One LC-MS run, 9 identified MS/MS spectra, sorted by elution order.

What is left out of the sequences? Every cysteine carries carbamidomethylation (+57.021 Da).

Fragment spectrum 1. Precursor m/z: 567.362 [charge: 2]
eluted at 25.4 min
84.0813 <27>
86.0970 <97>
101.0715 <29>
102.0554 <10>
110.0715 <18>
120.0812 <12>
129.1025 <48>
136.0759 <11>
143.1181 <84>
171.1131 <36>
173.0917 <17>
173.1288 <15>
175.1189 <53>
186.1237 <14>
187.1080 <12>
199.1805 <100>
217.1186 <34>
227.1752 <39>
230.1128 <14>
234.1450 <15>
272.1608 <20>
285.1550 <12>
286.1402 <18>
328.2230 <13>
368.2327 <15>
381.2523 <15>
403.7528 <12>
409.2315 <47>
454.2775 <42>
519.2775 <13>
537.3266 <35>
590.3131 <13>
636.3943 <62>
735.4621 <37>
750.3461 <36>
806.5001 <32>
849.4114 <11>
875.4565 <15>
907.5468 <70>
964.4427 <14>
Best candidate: LITAVVKPHR [99%]
Modified residues: none
Elemental formula: C52H92N16O12
Source protein: Nitrogen regulatory protein P-II (OGH68_26505, A0ABY6ICD7)
Location: 3-12
Fragment annotation: 84.08 = imm. K-NH3, 86.10 = imm. L/I, 110.07 = imm. H, 173.09 = internal TA, 175.12 = y1, 199.18 = a2, 227.18 = b2, 272.16 = internal TAV, 328.22 = b3, 368.23 = y6++, 381.25 = b4-H2O, 403.75 = y7++, 409.23 = y3, 454.28 = y8++, 537.33 = y4, 636.39 = y5, 735.46 = y6, 806.50 = y7, 907.55 = y8
Another precursor seems to contribute: AVNVCAGVESK (2+, m/z 567.29): 171.11 = b2, 234.15 = y2, 285.16 = b3, 519.28 = y5, 590.31 = y6, 750.35 = y7, 849.41 = y8

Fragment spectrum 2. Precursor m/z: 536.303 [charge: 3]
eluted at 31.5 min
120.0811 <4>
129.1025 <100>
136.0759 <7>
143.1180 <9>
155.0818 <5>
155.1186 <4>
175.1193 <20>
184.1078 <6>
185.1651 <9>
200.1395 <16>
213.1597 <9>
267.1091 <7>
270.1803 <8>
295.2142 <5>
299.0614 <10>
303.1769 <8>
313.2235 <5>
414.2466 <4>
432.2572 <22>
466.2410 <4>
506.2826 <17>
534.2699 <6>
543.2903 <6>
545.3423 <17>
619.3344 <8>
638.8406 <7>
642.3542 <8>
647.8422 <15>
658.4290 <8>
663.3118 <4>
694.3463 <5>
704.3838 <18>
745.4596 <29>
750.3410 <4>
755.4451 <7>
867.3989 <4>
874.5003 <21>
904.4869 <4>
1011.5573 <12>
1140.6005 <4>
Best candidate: AKLGPEHESLIGTVR [99%]
Modified residues: none
Elemental formula: C70H119N21O22
Source protein: Response regulator transcription factor (OGH68_16910, A0ABY6IAX4)
Location: 199-213
Fragment annotation: 155.08 = internal GP, 175.12 = y1, 200.14 = b2, 267.11 = internal EH, 295.21 = b3-H2O, 313.22 = b3, 414.25 = y4-H2O, 432.26 = y4, 466.24 = b9-H2O++, 506.28 = y9++, 545.34 = y5, 619.33 = y11++, 638.84 = y12-H2O++, 647.84 = y12++, 658.43 = y6, 704.38 = y13++, 745.46 = y7, 874.50 = y8, 1011.56 = y9, 1140.60 = y10

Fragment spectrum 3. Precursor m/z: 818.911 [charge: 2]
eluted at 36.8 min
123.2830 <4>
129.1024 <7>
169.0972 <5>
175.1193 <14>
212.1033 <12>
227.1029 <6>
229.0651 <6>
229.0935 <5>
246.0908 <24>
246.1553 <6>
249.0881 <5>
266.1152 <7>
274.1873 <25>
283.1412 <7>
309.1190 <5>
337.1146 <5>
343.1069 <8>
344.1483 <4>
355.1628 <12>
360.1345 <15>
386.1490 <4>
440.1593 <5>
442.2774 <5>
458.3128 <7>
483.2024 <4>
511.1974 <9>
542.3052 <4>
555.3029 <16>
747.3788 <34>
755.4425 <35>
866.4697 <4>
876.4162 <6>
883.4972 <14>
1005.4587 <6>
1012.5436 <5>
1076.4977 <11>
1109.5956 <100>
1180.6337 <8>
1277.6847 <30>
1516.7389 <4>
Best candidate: MNNPAPEQPAELVAR [99%]
Modified residues: none
Elemental formula: C69H113N21O23S
Fragment annotation: 169.10 = internal PA, 175.12 = y1, 212.10 = internal NP, 227.10 = internal PE, 229.07 = b2-NH3, 229.09 = internal NN, 246.09 = b2, 246.16 = y2, 283.14 = internal NPA, 343.11 = b3-NH3, 355.16 = internal PEQ, 360.13 = b3, 440.16 = b4-NH3, 458.31 = y4, 511.20 = b5-NH3, 555.30 = y10++, 755.44 = y7, 866.47 = y8-NH3, 883.50 = y8, 1012.54 = y9, 1109.60 = y10, 1180.63 = y11, 1277.68 = y12

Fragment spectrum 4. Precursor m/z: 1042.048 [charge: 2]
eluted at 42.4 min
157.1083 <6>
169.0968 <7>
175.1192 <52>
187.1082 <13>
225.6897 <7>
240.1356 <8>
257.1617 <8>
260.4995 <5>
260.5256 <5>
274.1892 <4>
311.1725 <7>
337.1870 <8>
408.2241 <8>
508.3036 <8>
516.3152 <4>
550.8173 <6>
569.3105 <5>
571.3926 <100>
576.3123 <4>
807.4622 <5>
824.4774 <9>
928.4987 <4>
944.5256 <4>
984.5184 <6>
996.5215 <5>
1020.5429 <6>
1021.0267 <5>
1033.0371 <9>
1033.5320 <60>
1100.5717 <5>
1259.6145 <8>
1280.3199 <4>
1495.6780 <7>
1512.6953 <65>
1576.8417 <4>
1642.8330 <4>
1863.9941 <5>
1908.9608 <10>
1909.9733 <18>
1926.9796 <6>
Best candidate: RGGGIGAAALCGGGGQGDALIVR [90%]
Modified residues: only the fixed ones
Elemental formula: C85H147N31O28S
Fragment annotation: 157.11 = y1-H2O, 175.12 = y1, 257.16 = y2-NH3, 274.19 = y2, 569.31 = b7, 571.39 = y5, 824.48 = b10, 1033.04 = parent-H2O++, 1033.53 = parent-NH3++, 1259.61 = y13, 1495.68 = b18-NH3, 1512.70 = b18, 1642.83 = y18, 1908.96 = b22, 1909.97 = b22 isotope, 1926.98 = y22

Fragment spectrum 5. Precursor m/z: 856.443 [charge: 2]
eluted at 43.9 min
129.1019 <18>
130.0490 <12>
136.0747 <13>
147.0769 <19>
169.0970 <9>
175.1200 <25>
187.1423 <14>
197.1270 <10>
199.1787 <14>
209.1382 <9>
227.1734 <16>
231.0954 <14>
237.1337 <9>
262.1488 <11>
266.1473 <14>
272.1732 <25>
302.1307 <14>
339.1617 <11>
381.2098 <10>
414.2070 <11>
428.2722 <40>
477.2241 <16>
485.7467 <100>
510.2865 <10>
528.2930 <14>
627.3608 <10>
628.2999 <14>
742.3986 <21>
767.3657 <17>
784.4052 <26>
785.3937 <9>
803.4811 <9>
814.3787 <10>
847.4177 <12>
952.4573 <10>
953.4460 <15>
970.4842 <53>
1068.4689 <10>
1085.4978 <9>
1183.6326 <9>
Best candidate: LLTEAVDWPGSDRPR [99%]
Modified residues: none
Elemental formula: C75H118N22O24
Fragment annotation: 175.12 = y1, 199.18 = a2, 227.17 = b2, 231.10 = internal TE, 272.17 = y2, 428.27 = y3, 477.22 = y8-NH3++, 485.75 = y8++, 510.29 = b5-H2O, 528.29 = b5, 627.36 = b6, 742.40 = b7, 767.37 = y7-NH3, 784.41 = y7, 952.46 = y8-H2O, 953.45 = y8-NH3, 970.48 = y8, 1068.47 = y9-NH3, 1085.50 = y9

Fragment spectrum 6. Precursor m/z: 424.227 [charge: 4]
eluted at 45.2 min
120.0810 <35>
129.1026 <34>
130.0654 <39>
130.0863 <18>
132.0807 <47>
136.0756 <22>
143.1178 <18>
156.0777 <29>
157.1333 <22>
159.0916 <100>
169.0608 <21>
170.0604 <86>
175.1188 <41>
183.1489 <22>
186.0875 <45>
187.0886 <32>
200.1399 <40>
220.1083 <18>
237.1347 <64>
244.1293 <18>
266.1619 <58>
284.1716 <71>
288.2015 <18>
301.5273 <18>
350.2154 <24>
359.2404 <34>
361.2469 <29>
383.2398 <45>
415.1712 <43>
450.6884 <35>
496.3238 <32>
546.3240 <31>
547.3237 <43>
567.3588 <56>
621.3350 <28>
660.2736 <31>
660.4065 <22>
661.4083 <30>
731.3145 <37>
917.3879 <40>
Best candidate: WCDRLDAPLAIVHK [90%]
Modified residues: only the fixed ones
Elemental formula: C76H120N22O20S
Source protein: Ribose-phosphate pyrophosphokinase (prs, A0ABY6I6D7)
Location: 188-201
Fragment annotation: 129.10 = y1-H2O, 130.09 = y1-NH3, 159.09 = imm. W, 266.16 = y2-H2O, 284.17 = y2, 350.22 = internal IVH, 383.24 = y3, 415.17 = b6-NH3++, 450.69 = b7-NH3++, 496.32 = y4, 567.36 = y5, 917.39 = b7

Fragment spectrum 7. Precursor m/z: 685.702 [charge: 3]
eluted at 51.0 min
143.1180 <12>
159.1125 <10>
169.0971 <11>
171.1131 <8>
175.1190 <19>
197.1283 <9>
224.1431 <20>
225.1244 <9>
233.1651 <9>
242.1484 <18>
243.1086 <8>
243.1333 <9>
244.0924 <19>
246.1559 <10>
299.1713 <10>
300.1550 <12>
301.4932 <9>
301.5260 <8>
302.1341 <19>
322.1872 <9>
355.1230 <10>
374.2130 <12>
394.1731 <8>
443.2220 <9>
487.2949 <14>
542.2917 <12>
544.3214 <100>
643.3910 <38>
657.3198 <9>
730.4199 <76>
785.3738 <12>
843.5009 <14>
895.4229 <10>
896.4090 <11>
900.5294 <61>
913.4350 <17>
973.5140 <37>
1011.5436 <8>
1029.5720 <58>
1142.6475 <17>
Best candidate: IQGGSVDQQIEGLSVGLQAR [99%]
Modified residues: none
Elemental formula: C86H147N27O31
Source protein: Sporulation protein (OGH68_07775, A0ABY6I316)
Location: 38-57
Fragment annotation: 143.12 = internal GL-CO, 171.11 = internal GL, 175.12 = y1, 224.14 = b2-H2O, 225.12 = b2-NH3, 242.15 = b2, 243.11 = internal QGG, 243.13 = internal IE, 244.09 = internal DQ, 246.16 = y2, 299.17 = b3, 300.16 = internal IEG, 302.13 = internal SVD, 374.21 = y3, 443.22 = b5, 487.29 = y4, 542.29 = b6, 544.32 = y5, 643.39 = y6, 657.32 = b7, 730.42 = y7, 785.37 = b8, 843.50 = y8, 895.42 = b9-H2O, 896.41 = b9-NH3, 900.53 = y9, 913.44 = b9, 1011.54 = y10-H2O, 1029.57 = y10, 1142.65 = y11

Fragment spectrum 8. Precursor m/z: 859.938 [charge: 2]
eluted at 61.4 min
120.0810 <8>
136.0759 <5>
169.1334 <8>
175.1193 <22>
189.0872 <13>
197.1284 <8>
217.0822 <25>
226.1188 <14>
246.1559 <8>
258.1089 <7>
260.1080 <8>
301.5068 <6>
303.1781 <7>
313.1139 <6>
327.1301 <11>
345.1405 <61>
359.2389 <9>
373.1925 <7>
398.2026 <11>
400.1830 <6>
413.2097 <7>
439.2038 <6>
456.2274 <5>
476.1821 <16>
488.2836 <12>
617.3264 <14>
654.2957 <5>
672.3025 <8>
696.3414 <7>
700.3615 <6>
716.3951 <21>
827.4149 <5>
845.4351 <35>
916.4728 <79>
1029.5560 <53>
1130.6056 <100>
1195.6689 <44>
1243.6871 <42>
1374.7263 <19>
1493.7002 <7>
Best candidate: SEQMLTLAEVEEIAR [99%]
Modified residues: none
Elemental formula: C72H123N19O27S
Fragment annotation: 175.12 = y1, 189.09 = a2, 217.08 = b2, 246.16 = y2, 258.11 = internal EQ, 260.11 = internal QM, 327.13 = b3-H2O, 345.14 = b3, 359.24 = y3, 373.19 = internal QML, 476.18 = b4, 488.28 = y4, 617.33 = y5, 672.30 = b6-H2O, 716.40 = y6, 845.44 = y7, 916.47 = y8, 1029.56 = y9, 1130.61 = y10, 1243.69 = y11, 1374.73 = y12

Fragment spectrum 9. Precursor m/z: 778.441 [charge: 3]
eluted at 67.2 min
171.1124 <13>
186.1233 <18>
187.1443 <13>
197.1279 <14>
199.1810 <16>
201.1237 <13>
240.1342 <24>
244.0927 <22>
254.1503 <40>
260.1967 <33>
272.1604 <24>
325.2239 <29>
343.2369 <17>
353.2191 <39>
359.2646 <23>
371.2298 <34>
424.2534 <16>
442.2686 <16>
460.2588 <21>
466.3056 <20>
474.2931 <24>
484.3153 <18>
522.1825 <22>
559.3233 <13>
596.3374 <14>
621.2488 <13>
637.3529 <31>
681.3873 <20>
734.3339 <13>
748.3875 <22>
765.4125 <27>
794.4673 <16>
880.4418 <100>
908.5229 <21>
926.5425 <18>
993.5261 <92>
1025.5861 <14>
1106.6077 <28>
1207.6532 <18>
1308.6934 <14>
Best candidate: LGTVIASGIGGVTTLLDQYDVLK [99%]
Modified residues: none
Elemental formula: C105H177N25O34
Source protein: 3-oxoacyl-[acyl-carrier-protein] synthase 2 (OGH68_10895, A0ABY6I6U0)
Location: 107-129
Fragment annotation: 171.11 = b2, 201.12 = internal TV, 244.09 = internal DQ, 254.15 = b3-H2O, 260.20 = y2, 272.16 = b3, 353.22 = b4-H2O, 359.26 = y3, 371.23 = b4, 466.31 = b5-H2O, 474.29 = y4, 484.32 = b5, 522.18 = internal DQYD, 637.35 = y5, 681.39 = b8-H2O, 748.39 = y6-NH3, 765.41 = y6, 794.47 = b9-H2O, 880.44 = y7, 908.52 = b11-H2O, 993.53 = y8, 1025.59 = b12, 1106.61 = y9, 1207.65 = y10, 1308.69 = y11

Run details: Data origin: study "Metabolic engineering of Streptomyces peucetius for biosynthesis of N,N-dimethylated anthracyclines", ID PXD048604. Material from Streptomyces peucetius subsp. caesius was analysed. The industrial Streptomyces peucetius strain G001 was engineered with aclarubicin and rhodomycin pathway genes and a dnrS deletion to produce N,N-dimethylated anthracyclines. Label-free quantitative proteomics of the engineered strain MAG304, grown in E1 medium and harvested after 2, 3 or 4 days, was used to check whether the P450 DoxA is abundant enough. Proteins were proteolysed with trypsin. Instrument = Q Exactive HF; fragmentation = HCD.